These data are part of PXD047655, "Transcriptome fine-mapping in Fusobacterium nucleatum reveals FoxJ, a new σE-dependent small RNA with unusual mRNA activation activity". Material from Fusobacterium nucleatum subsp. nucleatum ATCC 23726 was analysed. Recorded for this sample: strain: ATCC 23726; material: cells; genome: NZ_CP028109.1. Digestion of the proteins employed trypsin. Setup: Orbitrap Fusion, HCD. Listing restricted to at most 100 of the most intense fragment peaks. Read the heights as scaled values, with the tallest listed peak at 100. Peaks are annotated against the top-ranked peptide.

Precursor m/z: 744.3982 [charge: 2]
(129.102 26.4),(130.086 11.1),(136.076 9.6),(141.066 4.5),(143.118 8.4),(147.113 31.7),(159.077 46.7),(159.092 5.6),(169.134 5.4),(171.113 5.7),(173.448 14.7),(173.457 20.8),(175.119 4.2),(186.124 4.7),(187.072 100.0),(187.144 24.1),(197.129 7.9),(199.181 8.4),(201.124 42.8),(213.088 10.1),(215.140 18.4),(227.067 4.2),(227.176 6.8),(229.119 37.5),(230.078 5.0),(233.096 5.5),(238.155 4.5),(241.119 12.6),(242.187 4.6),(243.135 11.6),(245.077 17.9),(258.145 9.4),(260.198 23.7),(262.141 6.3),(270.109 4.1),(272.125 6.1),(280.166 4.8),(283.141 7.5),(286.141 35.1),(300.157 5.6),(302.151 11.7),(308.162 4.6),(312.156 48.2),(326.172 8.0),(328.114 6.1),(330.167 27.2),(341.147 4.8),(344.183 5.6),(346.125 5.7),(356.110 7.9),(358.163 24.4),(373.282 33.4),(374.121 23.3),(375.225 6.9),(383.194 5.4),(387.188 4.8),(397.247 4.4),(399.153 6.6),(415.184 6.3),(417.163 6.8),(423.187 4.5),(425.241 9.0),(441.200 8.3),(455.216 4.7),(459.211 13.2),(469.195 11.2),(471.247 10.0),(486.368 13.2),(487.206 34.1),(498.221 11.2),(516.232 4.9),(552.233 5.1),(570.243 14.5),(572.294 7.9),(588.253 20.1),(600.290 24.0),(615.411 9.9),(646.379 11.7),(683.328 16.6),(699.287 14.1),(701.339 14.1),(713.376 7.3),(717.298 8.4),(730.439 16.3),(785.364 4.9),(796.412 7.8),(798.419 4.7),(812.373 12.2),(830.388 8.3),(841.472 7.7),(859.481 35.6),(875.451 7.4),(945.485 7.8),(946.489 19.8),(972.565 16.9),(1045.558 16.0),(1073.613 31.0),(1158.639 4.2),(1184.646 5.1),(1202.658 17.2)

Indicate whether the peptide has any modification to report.
No, none.

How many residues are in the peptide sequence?
Number of residues: 13.

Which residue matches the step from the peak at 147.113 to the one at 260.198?
The spacing of 113.085 matches leucine or isoleucine (L/I), whose residue mass is 113.084.

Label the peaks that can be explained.
147.113 y1; 260.198 y2; 373.282 y3; 486.368 y4; 615.411 y5; 730.439 y6; 859.481 y7; 972.565 y8; 1073.613 y9; 1202.658 y10; 187.072 b2; 286.141 b3; 415.184 b4; 516.232 b5; 129.102 y1-H2O; 130.086 y1-NH3; 242.187 y2-H2O; 841.472 y7-H2O; 1184.646 y10-H2O; 498.221 b5-H2O; 159.077 a2; 258.145 a3; 387.188 a4; 300.157 internal AVE; 312.156 internal VET-H2O; 326.172 internal ETI-H2O; 330.167 internal VET; 344.183 internal ETI; 356.110 internal EDE-H2O; 358.163 internal IED; 374.121 internal EDE; 459.211 internal TIED; 471.247 internal DEII; 487.206 internal IEDE

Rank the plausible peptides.
DAVETIEDEIIIK
Assignment confidence: firm, 99%

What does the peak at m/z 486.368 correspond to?
The peak at m/z 486.368 belongs to y4, i.e. the last 4 residues (IIIK), charge 1+.

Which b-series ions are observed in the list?
b2, b3, b4 and b5.

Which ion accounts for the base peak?
m/z 187.072 is identified as b2, representing the first 2 residues (DA), charge 1+.

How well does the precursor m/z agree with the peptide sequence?
The error is +3.5 ppm relative to the theoretical m/z of 744.3956.